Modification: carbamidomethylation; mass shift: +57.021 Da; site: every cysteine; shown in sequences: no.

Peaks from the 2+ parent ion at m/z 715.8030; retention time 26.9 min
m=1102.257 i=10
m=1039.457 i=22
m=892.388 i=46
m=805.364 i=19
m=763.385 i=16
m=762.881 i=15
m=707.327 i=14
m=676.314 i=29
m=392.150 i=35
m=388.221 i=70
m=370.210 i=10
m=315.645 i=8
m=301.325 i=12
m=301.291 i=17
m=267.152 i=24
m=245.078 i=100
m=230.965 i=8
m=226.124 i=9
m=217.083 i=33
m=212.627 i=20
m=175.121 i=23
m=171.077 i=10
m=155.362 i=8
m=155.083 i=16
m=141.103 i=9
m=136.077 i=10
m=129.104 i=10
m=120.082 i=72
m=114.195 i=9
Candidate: DEFFSEGCAPGSK
Confidence: very strong
Mods: only the fixed ones | Molecular formula: C61H87N15O23S | Theoretical neutral mass: 1429.5820 Da | Precursor mass error: +6.6 ppm | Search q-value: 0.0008 | From protein: Serotransferrin (TF, P02787) | Termini: one end was not made by the enzyme | Residues the ladder does not order: D1-E2, S5-E6, G7-A9, P10-K13
Fragment matches:
120.08 → imm F
129.10 → y1-H2O
155.08 → int. PG
217.08 → a2
245.08 → b2
370.21 → y4-H2O
388.22 → y4
392.15 → b3
676.31 → y7
892.39 → y9
1039.46 → y10

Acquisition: The sample originates from Homo sapiens. Conditions of this sample: material: explant culture medium; clinical group: normal (Collins grade 0-1); treatment: no treatment; time: pooled medium days 3-21; medium: low-glucose phenol red-free DMEM. Enzyme: trypsin. The spectra come from Q Exactive HF-X, and fragmentation was by HCD.